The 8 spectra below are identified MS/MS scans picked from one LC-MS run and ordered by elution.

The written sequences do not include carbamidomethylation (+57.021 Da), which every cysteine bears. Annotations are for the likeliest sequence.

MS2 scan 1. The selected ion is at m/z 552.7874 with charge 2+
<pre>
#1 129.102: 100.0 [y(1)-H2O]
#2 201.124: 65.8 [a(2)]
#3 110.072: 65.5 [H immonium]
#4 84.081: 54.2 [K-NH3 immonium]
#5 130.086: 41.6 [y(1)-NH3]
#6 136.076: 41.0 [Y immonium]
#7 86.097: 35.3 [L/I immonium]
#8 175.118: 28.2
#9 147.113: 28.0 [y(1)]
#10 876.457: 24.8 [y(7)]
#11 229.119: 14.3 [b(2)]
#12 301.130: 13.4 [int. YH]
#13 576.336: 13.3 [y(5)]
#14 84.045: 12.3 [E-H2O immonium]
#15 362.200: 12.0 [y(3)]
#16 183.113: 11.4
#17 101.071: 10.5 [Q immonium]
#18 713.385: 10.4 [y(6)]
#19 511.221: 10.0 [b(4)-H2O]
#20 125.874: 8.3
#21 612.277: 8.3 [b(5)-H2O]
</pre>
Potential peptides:
1) EVYHTLSQK (firm, 99%)
Calculated monoisotopic mass: 1103.5611 Da; Bonds covered: 5 of 8; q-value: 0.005

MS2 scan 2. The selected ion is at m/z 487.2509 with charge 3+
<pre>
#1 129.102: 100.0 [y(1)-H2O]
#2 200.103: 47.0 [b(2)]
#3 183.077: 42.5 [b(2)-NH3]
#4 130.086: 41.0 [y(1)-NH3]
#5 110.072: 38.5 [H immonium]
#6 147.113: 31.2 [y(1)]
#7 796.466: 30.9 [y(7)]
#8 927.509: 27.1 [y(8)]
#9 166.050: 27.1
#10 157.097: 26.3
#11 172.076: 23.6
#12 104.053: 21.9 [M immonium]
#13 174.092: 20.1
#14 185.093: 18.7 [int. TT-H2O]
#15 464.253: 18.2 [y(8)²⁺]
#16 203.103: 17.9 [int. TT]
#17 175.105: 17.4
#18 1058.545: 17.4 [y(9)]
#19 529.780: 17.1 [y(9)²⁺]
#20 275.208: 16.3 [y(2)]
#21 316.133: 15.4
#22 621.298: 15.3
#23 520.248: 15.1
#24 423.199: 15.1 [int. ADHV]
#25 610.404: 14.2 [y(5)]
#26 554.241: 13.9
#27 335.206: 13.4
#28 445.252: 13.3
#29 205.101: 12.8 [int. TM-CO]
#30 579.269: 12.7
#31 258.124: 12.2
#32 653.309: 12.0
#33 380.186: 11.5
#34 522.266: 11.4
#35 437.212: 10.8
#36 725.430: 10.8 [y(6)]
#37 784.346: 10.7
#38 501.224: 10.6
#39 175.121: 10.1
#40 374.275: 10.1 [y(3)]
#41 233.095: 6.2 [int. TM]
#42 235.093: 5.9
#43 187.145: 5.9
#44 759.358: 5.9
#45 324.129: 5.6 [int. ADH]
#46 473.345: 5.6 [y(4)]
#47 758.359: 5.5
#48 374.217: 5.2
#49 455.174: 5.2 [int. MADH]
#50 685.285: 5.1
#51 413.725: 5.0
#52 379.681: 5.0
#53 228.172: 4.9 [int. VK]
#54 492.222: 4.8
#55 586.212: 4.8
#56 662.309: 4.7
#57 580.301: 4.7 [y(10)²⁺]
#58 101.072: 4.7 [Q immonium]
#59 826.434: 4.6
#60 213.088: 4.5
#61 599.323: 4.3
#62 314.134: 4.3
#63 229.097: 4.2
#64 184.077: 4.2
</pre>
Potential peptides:
1) AQTTMMADHVVKK (firm, 99%)
Calculated monoisotopic mass: 1458.7323 Da; Bonds covered: 11 of 12; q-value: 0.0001

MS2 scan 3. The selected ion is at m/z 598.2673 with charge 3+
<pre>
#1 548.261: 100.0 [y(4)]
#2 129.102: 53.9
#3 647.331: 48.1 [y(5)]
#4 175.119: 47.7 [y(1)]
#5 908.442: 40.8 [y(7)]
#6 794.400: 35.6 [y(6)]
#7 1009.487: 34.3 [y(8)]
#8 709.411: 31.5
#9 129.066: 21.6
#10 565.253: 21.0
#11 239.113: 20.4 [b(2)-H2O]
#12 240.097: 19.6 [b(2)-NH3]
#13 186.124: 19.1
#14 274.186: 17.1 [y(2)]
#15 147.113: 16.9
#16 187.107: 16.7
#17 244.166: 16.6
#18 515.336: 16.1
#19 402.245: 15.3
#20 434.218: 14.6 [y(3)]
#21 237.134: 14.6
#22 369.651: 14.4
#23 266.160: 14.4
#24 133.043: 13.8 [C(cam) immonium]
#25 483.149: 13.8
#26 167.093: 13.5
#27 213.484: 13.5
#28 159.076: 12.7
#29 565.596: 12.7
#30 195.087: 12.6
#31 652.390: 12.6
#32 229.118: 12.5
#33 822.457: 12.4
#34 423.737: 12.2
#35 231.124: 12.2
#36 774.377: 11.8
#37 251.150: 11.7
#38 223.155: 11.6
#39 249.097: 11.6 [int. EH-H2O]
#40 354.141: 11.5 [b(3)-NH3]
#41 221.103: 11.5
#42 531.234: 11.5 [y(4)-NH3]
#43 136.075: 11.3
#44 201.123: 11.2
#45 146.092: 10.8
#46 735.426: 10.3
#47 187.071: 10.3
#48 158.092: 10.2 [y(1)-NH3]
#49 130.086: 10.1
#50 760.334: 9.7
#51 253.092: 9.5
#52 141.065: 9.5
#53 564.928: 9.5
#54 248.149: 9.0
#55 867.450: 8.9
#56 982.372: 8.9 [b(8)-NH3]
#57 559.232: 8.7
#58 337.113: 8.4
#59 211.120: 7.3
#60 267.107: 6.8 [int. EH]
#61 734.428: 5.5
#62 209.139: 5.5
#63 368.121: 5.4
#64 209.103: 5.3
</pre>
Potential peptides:
1) QQNM(+15.99)EHTNFVNCVR (firm, 99%)
Calculated monoisotopic mass: 1791.7781 Da; Bonds covered: 8 of 13; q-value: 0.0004

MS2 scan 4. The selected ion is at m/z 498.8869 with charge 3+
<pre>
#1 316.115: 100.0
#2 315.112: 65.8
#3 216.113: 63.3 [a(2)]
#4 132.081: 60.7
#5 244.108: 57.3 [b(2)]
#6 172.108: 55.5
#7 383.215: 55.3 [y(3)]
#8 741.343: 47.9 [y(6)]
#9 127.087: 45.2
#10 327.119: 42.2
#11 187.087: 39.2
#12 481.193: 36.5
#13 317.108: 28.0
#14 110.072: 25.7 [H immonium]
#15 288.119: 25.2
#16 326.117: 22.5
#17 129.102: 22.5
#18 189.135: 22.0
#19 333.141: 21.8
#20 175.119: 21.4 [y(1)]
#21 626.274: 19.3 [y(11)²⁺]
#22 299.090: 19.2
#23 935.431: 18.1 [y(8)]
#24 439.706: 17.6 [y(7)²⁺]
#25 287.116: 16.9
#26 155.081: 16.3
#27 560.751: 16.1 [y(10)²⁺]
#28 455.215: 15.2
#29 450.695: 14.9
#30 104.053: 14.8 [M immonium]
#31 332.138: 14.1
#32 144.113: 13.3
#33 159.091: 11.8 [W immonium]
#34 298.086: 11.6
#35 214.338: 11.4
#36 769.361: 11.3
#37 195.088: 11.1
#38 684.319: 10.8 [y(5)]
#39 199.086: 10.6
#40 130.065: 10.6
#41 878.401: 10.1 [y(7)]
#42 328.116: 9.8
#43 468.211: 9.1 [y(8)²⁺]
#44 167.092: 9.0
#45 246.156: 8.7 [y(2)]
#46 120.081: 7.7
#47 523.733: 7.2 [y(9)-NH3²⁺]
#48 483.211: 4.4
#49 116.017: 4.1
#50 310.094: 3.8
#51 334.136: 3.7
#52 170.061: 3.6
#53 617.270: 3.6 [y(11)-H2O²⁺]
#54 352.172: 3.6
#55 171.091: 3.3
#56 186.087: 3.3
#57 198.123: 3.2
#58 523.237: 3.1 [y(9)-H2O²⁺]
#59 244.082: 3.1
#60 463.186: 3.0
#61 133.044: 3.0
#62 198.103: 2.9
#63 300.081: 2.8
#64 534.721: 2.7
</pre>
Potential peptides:
1) GWMGQGHGWDHAR (firm, 99%)
Calculated monoisotopic mass: 1493.6371 Da; Bonds covered: 9 of 12; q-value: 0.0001

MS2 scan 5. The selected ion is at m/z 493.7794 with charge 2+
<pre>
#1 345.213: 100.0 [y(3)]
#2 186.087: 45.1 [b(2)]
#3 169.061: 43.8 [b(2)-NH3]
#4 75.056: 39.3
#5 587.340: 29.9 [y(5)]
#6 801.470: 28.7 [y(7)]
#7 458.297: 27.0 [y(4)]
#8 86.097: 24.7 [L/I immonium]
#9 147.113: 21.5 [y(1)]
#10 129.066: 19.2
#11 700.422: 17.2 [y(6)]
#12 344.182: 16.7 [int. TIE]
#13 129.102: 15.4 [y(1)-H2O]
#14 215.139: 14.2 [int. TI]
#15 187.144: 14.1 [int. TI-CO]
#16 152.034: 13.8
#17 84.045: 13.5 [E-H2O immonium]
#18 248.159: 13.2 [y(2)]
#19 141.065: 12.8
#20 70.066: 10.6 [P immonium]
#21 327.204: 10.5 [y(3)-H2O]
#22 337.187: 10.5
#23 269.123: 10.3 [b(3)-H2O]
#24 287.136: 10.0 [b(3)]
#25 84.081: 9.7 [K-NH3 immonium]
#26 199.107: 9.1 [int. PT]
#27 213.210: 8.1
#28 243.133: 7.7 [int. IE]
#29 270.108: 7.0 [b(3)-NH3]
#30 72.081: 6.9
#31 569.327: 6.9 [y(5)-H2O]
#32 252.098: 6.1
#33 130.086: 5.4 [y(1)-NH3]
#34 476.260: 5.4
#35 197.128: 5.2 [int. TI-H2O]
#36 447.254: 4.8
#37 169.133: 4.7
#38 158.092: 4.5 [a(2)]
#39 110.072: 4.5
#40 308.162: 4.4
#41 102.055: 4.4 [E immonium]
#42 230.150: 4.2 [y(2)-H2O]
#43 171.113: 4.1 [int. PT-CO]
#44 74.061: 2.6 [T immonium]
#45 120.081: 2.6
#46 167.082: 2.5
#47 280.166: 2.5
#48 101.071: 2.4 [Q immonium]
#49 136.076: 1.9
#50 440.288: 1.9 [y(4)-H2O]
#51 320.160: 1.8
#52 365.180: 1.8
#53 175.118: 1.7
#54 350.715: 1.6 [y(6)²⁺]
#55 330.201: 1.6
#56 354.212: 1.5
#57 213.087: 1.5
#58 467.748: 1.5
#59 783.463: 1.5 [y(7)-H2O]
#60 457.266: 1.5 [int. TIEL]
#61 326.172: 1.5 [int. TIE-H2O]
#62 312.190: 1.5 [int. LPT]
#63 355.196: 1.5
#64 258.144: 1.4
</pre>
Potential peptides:
1) GQTIELPTK (firm, 99%)
Calculated monoisotopic mass: 985.5444 Da; Bonds covered: 7 of 8; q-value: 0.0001

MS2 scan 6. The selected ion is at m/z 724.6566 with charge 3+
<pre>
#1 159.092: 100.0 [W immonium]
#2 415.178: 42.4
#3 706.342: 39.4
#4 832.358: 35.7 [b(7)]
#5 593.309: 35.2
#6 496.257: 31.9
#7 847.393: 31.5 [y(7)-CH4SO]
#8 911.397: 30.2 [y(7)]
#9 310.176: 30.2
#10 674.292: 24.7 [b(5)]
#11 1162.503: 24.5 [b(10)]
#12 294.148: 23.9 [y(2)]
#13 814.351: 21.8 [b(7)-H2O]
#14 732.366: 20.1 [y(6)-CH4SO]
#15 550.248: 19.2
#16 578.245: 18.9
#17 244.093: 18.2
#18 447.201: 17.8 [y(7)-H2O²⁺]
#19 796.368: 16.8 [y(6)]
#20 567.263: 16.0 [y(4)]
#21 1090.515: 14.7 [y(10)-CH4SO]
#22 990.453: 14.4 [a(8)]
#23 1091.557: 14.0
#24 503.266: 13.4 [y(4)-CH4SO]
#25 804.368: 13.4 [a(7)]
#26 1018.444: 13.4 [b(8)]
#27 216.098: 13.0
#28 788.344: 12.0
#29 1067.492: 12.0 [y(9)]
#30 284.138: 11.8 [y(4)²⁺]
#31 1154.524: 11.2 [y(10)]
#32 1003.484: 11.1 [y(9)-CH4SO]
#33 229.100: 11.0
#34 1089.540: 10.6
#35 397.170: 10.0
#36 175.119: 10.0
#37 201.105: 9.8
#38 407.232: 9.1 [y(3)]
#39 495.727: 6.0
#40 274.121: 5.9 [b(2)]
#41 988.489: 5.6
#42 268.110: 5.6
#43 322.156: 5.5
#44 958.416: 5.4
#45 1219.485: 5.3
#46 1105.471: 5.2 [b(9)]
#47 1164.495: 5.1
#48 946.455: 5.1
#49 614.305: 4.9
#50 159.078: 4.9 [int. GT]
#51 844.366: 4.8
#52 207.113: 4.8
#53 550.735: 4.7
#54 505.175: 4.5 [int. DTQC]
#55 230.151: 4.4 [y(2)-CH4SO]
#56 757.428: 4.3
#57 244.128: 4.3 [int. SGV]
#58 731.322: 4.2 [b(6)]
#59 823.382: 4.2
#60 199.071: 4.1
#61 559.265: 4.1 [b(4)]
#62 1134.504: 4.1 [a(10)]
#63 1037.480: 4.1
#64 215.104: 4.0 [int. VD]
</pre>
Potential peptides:
1) ICREDGTWSGVDTQCIM(+15.99)K (firm, 99%)
Calculated monoisotopic mass: 2170.9446 Da; Bonds covered: 13 of 17; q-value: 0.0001

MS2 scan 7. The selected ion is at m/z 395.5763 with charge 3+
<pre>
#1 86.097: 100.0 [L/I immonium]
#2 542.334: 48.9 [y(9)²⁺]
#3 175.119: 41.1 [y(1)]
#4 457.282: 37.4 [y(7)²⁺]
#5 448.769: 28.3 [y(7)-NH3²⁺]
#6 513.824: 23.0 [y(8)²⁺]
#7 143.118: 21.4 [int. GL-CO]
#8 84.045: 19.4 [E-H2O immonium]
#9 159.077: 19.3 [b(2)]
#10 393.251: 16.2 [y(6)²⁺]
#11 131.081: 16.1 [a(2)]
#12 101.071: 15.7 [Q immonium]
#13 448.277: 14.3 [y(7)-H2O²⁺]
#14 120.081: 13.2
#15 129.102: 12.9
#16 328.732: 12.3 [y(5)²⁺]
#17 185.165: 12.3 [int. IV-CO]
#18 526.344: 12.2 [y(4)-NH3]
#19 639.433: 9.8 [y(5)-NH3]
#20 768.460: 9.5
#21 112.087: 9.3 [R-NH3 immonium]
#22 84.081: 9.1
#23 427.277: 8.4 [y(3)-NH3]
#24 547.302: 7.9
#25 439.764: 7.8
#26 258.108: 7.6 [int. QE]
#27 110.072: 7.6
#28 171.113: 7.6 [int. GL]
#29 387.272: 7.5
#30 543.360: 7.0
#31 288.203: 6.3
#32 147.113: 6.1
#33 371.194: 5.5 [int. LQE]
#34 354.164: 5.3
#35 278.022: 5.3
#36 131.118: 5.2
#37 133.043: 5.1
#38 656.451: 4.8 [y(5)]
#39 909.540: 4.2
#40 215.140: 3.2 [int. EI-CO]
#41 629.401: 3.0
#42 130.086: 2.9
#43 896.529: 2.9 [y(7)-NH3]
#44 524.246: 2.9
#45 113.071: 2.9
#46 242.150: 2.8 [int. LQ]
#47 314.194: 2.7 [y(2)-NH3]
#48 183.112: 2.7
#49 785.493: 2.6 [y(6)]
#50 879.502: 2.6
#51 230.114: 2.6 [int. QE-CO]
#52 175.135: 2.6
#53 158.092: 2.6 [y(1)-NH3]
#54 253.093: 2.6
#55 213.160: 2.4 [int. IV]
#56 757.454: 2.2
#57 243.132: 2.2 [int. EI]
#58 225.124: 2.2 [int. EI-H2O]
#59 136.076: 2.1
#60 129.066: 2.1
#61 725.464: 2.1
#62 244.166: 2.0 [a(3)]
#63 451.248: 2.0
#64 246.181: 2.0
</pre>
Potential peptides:
1) TGLQEIVLRR (firm, 99%)
Calculated monoisotopic mass: 1183.7037 Da; Bonds covered: 6 of 9; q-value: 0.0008

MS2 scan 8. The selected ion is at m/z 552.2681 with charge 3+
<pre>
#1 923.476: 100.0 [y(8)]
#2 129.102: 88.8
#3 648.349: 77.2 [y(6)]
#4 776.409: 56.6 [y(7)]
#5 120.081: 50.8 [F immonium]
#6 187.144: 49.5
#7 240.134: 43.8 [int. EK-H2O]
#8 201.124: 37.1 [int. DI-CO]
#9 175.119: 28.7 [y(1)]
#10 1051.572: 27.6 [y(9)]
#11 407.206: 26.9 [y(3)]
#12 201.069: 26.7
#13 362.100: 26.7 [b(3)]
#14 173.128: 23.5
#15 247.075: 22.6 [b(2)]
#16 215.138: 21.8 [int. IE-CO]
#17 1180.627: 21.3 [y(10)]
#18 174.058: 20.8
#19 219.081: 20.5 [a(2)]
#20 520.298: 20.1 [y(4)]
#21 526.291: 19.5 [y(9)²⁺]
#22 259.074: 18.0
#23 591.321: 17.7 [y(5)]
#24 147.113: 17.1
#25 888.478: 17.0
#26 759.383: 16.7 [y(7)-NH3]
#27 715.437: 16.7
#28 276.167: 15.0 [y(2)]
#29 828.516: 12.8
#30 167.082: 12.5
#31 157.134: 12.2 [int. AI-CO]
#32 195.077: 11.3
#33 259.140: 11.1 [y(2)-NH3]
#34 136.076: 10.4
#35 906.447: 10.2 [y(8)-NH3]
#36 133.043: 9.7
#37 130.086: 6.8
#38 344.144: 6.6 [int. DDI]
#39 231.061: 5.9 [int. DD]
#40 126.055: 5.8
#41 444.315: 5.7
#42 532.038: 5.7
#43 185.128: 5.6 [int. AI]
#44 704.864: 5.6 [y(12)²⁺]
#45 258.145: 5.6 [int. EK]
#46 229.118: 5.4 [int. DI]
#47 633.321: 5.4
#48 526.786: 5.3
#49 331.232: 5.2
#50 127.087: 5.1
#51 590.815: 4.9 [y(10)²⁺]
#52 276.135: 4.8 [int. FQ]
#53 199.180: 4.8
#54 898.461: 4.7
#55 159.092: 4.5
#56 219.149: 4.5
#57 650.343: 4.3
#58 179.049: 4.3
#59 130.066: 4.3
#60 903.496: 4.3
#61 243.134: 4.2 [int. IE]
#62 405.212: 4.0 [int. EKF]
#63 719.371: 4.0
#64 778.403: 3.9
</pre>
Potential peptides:
1) MDDIEKFQGAIMTR (firm, 99%)
Calculated monoisotopic mass: 1653.7855 Da; Bonds covered: 12 of 13; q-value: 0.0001
Probable co-eluting peptide: EM(+15.99)LDGVLAIK/2 at m/z 552.80, with y(1) 147.11, y(3) 331.23, y(4) 444.32, y(7) 715.44, y(8) 828.52

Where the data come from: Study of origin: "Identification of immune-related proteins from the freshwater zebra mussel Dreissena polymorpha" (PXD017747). The sample is from Dreissena polymorpha. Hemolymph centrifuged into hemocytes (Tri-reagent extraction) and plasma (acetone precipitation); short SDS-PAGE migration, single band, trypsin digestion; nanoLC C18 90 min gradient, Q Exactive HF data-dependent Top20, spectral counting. Proteins were proteolysed with trypsin. MS used: Q Exactive HF.